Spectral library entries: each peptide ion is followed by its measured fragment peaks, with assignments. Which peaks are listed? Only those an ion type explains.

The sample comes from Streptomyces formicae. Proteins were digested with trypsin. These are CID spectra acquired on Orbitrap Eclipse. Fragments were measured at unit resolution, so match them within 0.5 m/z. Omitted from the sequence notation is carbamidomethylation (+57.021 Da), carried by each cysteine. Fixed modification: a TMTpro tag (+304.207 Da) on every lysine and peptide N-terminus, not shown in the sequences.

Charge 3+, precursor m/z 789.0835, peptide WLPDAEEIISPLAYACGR
392.18[0.09] (y3)
454.26[0.10] (y8++)
463.21[0.20] (y4)
464.17[0.06] (y4 iso1)
497.78[0.07] (y9++)
508.76[0.11] (b6++)
554.38[0.05] (y10++)
573.29[0.40] (b7++)
604.38[0.19] (b2)
605.44[0.07] (b2 iso1)
626.30[0.30] (y5)
627.35[0.14] (y5 iso1)
629.83[0.91] (b8++)
686.40[0.73] (b9++)
697.28[0.16] (y6)
698.28[0.09] (y6 iso1)
720.86[0.06] (b10-H2O++)
729.88[0.58] (b10++)
810.37[0.05] (y7)
834.92[0.05] (b12++)
870.94[0.34] (b13++)
887.52[0.06] (b5)
907.48[1.00] (y8)
908.43[0.73] (y8 iso1)
952.47[0.21] (b14++)
988.53[0.06] (a6)
994.49[0.91] (y9)
995.44[0.70] (y9 iso1)
1016.55[0.06] (b6)
1107.56[0.30] (y10)
1145.57[0.30] (b7)
1146.54[0.26] (b7 iso1)
1258.65[0.13] (b8)
1259.66[0.11] (b8 iso1)
1371.73[0.12] (b9)
1458.77[0.09] (b10)
Match probability: 85%
Alternative assignments: WLPDAEELISPLAYACGR (5%)